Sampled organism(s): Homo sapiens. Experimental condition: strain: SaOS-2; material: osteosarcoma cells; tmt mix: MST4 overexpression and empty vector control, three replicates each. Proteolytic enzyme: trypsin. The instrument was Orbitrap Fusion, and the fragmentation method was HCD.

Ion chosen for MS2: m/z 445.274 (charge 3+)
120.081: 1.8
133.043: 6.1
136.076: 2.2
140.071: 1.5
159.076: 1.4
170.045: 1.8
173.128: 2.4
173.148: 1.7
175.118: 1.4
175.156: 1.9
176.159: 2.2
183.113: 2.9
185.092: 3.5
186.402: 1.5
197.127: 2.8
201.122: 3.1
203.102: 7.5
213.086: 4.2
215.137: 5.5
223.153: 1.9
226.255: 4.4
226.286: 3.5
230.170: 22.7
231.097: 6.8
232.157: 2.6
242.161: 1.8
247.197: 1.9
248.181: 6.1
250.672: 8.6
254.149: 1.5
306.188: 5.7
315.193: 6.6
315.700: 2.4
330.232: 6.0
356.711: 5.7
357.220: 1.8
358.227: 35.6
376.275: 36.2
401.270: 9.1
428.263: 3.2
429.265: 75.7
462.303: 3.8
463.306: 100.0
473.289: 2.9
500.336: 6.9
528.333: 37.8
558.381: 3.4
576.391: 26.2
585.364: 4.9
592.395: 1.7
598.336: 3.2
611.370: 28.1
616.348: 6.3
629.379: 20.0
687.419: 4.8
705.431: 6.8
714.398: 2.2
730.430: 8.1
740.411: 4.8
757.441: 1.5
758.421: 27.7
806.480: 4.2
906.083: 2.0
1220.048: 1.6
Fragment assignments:
376.275	y1 +K(tmt)
463.306	y2 +S
232.157	y2++
576.391	y3 +L
705.431	y4 +E
806.480	y5 +T
358.227	b1 +(tmt)-Q
429.265	b2 +A
528.333	b3 +V
629.379	b4 +T
758.421	b5 +E
223.153	y2-H2O++
558.381	y3-H2O
687.419	y4-H2O
611.370	b4-H2O
740.411	b5-H2O
330.232	a1
401.270	a2
500.336	a3
730.430	a5
173.128	internal VT-CO
183.113	internal VT-H2O
201.122	internal VT
203.102	internal TE-CO
213.086	internal TE-H2O
231.097	internal TE
230.170	whole tag
Candidate: (tmt)-QAVTELSK(tmt)
How sure: 99%
Not ruled out: nothing close
Calculated monoisotopic mass: 1332.8019 Da
Bond coverage: 7 of 7
Source protein: RNA polymerase II-associated protein 3 (RPAP3, Q9H6T3)
Protein positions: 385-392
Precursor neutral mass: 1332.800 Da